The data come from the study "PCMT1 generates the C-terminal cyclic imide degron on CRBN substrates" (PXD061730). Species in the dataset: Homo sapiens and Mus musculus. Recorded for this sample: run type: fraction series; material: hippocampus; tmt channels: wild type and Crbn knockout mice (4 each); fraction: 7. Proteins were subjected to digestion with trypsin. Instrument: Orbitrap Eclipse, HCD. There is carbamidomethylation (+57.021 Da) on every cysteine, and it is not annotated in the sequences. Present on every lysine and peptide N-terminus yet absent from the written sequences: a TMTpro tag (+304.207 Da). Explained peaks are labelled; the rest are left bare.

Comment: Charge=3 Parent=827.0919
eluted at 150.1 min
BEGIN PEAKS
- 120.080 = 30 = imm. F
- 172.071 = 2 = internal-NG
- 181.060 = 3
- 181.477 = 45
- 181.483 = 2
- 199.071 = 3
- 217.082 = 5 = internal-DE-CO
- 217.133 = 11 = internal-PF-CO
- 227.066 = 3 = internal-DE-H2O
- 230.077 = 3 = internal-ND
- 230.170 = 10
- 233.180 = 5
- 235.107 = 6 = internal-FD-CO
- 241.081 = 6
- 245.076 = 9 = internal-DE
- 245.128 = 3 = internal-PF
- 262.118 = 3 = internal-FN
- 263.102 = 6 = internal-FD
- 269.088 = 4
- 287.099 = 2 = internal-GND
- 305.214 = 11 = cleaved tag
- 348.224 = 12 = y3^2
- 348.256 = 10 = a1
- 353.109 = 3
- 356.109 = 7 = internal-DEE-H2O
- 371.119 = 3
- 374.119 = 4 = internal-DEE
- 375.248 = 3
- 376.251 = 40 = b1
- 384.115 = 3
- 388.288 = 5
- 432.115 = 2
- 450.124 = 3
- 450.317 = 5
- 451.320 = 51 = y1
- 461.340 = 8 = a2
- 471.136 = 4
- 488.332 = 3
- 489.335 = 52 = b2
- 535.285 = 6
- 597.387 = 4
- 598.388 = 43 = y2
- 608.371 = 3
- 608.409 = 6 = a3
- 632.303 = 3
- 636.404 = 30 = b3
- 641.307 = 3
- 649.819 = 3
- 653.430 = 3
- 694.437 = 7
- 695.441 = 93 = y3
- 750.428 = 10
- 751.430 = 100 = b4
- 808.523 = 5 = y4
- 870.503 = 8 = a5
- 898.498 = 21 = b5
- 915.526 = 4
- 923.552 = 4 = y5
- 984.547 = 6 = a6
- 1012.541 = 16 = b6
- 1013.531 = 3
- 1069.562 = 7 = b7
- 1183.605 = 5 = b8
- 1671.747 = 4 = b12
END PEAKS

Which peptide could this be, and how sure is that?
ALFDFNGNDEEDLPFK - 0.99